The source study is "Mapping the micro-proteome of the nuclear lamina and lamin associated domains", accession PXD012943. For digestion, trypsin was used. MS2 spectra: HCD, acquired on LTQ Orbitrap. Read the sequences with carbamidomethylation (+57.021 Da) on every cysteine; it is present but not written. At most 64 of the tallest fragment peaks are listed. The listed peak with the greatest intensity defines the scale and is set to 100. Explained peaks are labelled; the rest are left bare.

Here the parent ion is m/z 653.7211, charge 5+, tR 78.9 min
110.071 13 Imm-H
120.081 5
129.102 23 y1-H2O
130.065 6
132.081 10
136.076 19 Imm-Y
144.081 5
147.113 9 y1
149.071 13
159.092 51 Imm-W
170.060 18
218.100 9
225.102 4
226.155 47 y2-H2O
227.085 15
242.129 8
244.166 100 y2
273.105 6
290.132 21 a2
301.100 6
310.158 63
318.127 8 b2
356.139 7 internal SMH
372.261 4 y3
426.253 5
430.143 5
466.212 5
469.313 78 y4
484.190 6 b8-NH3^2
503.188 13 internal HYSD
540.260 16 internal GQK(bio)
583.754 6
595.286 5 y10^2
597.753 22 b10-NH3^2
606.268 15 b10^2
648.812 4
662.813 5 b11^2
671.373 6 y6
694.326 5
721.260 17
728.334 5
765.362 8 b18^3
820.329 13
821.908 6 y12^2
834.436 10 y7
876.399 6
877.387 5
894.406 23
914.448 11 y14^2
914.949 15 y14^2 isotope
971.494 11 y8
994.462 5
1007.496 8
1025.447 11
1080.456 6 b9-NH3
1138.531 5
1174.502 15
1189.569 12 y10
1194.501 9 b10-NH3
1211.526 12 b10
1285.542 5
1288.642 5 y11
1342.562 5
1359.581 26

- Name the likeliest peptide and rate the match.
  {"WMEANQHSLNILGQK(bio)VSMHYSDPKPK": 0.90}

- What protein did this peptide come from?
  RNA-binding protein 10 (Rbm10, Q99KG3), residues 187 to 212.

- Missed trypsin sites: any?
  None present.

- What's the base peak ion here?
  m/z 244.166 is identified as y2, representing the last 2 residues (PK), charge 1+.

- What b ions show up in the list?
  b2, b10, b11 and b18.